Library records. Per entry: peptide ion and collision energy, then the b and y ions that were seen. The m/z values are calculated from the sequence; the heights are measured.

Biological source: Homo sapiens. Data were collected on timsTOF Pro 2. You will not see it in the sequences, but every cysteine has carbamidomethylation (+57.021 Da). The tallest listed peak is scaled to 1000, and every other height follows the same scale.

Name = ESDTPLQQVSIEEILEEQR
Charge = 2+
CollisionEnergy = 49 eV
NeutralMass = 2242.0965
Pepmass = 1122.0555
Masse 1472.759 Int. 266 y12 | Masse 1245.632 Int. 442 y10 | Masse 1158.600 Int. 292 y9 | Masse 1085.511 Int. 753 b10 | Masse 1045.516 Int. 682 y8 | Masse 998.479 Int. 747 b9
Masse 899.411 Int. 58 b8 | Masse 787.431 Int. 455 y6 | Masse 771.352 Int. 1000 b7 | Masse 674.347 Int. 708 y5 | Masse 643.293 Int. 584 b6 | Masse 561.263 Int. 455 y4
Masse 432.220 Int. 500 y3
END

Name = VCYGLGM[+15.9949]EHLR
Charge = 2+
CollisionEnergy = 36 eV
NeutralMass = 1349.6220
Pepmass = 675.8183
Masse 1091.530 Int. 116 y9 | Masse 928.467 Int. 616 y8 | Masse 871.445 Int. 896 y7 | Masse 758.361 Int. 930 y6 | Masse 593.275 Int. 488 b5 | Masse 554.305 Int. 593 y4
Masse 480.191 Int. 1000 b4 | Masse 425.262 Int. 488 y3 | Masse 423.170 Int. 802 b3
END

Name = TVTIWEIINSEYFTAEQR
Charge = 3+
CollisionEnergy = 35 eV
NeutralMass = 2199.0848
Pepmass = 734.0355
Masse 1244.554 Int. 782 y10 | Masse 914.437 Int. 366 y7 | Masse 751.373 Int. 1000 y6 | Masse 730.377 Int. 475 b6 | Masse 604.305 Int. 376 y5 | Masse 601.334 Int. 386 b5
Masse 565.759 Int. 861 y9²⁺ | Masse 503.257 Int. 495 y4 | Masse 432.220 Int. 931 y3
END

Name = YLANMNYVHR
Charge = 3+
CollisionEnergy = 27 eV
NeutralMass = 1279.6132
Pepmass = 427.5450
Masse 1004.473 Int. 583 y8 | Masse 933.436 Int. 452 y7 | Masse 819.393 Int. 391 y6 | Masse 688.353 Int. 904 y5 | Masse 593.275 Int. 452 b5 | Masse 574.310 Int. 487 y4
Masse 467.222 Int. 713 y7²⁺ | Masse 411.246 Int. 774 y3 | Masse 348.192 Int. 748 b3 | Masse 312.178 Int. 1000 y2
END

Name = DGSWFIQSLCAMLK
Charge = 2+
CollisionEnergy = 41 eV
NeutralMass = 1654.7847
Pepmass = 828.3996
Masse 1396.712 Int. 393 y11 | Masse 1265.562 Int. 382 b11 | Masse 1210.632 Int. 446 y10 | Masse 1194.525 Int. 339 b10 | Masse 1063.564 Int. 1000 y9 | Masse 1034.494 Int. 118 b9
Masse 950.480 Int. 607 y8 | Masse 921.410 Int. 607 b8 | Masse 834.378 Int. 414 b7 | Masse 822.421 Int. 833 y7 | Masse 735.389 Int. 419 y6 | Masse 706.320 Int. 355 b6
Masse 622.305 Int. 511 y5 | Masse 593.235 Int. 780 b5 | Masse 462.274 Int. 500 y4 | Masse 446.167 Int. 726 b4 | Masse 391.237 Int. 274 y3 | Masse 260.088 Int. 403 b3
END

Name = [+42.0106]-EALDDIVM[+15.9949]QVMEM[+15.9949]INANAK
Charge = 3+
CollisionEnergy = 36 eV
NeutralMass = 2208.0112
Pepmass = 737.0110
Masse 1303.591 Int. 162 b11 | Masse 1172.550 Int. 413 b10 | Masse 983.968 Int. 498 y17²⁺ | Masse 927.426 Int. 328 y16²⁺ | Masse 906.435 Int. 288 y8 | Masse 798.388 Int. 173 b7
Masse 706.323 Int. 184 y12²⁺ | Masse 699.320 Int. 347 b6 | Masse 356.182 Int. 443 b3 | Masse 243.098 Int. 1000 b2
END

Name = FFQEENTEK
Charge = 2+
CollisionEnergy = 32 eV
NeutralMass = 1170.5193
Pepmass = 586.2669
Masse 877.390 Int. 656 y7 | Masse 749.331 Int. 625 y6 | Masse 681.288 Int. 365 b5 | Masse 620.289 Int. 1000 y5 | Masse 491.246 Int. 781 y4
END

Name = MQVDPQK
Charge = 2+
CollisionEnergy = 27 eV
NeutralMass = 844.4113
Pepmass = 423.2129
Masse 714.378 Int. 735 y6 | Masse 586.320 Int. 753 y5 | Masse 487.251 Int. 614 y4 | Masse 474.202 Int. 446 b4 | Masse 372.224 Int. 1000 y3 | Masse 275.171 Int. 560 y2
Masse 260.106 Int. 374 b2
END

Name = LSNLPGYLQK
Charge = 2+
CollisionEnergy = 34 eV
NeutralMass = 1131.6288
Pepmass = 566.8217
Masse 1019.552 Int. 129 y9 | Masse 932.520 Int. 307 y8 | Masse 818.477 Int. 84 y7 | Masse 745.388 Int. 163 b7 | Masse 705.393 Int. 1000 y6 | Masse 608.340 Int. 150 y5
Masse 582.325 Int. 157 b6 | Masse 551.319 Int. 112 y4 | Masse 388.255 Int. 195 y3 | Masse 315.166 Int. 163 b3
END